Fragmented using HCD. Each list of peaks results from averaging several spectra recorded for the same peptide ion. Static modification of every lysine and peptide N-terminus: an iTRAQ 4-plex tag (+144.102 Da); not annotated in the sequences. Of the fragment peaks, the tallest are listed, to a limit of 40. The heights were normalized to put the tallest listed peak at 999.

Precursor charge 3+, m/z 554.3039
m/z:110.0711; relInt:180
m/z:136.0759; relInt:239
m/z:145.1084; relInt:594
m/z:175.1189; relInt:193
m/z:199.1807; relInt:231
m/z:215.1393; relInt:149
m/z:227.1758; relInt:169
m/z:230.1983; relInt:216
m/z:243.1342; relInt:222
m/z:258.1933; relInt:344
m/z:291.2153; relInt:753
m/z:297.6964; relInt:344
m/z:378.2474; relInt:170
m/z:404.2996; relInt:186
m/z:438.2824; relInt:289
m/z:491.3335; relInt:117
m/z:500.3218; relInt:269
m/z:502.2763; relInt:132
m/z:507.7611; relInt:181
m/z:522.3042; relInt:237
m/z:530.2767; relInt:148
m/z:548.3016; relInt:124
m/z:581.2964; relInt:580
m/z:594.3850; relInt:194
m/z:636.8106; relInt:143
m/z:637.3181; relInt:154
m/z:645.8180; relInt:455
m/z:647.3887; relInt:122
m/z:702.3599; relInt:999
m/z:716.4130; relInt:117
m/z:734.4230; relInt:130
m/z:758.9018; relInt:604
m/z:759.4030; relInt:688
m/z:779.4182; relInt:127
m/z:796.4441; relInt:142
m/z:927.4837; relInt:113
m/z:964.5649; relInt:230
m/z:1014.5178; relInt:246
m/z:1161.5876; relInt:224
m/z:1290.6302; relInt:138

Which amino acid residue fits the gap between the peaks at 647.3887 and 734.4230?
Observed difference: 87.0343. Matching residue: serine (S). Residue mass: 87.0320.

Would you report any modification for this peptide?
Negative.

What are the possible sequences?
* ILEFSMSDRFK - 99%

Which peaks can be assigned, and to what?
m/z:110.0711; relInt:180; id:unassigned
m/z:136.0759; relInt:239; id:unassigned
m/z:145.1084; relInt:594; id:cleaved tag
m/z:175.1189; relInt:193; id:unassigned
m/z:199.1807; relInt:231; id:unassigned
m/z:215.1393; relInt:149; id:internal-LE-CO
m/z:227.1758; relInt:169; id:unassigned
m/z:230.1983; relInt:216; id:a(1)
m/z:243.1342; relInt:222; id:internal-LE
m/z:258.1933; relInt:344; id:b(1)
m/z:291.2153; relInt:753; id:y(1)
m/z:297.6964; relInt:344; id:y(3)++
m/z:378.2474; relInt:170; id:unassigned
m/z:404.2996; relInt:186; id:unassigned
m/z:438.2824; relInt:289; id:y(2)
m/z:491.3335; relInt:117; id:unassigned
m/z:500.3218; relInt:269; id:b(3)
m/z:502.2763; relInt:132; id:unassigned
m/z:507.7611; relInt:181; id:y(7)++
m/z:522.3042; relInt:237; id:unassigned
m/z:530.2767; relInt:148; id:unassigned
m/z:548.3016; relInt:124; id:precursor-H2O+++
m/z:581.2964; relInt:580; id:y(8)++
m/z:594.3850; relInt:194; id:y(3)
m/z:636.8106; relInt:143; id:y(9)-H2O++
m/z:637.3181; relInt:154; id:y(9)-H2O++ 13C
m/z:645.8180; relInt:455; id:y(9)++
m/z:647.3887; relInt:122; id:b(4)
m/z:702.3599; relInt:999; id:y(10)++
m/z:716.4130; relInt:117; id:b(5)-H2O
m/z:734.4230; relInt:130; id:b(5)
m/z:758.9018; relInt:604; id:unassigned
m/z:759.4030; relInt:688; id:unassigned
m/z:779.4182; relInt:127; id:y(5)-NH3
m/z:796.4441; relInt:142; id:y(5)
m/z:927.4837; relInt:113; id:y(6)
m/z:964.5649; relInt:230; id:unassigned
m/z:1014.5178; relInt:246; id:y(7)
m/z:1161.5876; relInt:224; id:y(8)
m/z:1290.6302; relInt:138; id:y(9)

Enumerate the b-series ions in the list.
b1, b3, b4 and b5.

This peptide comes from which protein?
Cytoadherence-linked asexual protein 3.1 (CLAG3.1, O77310), residues 317 to 327.

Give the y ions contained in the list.
y1, y2, y3, y5, y6, y7, y8, y9 and y10.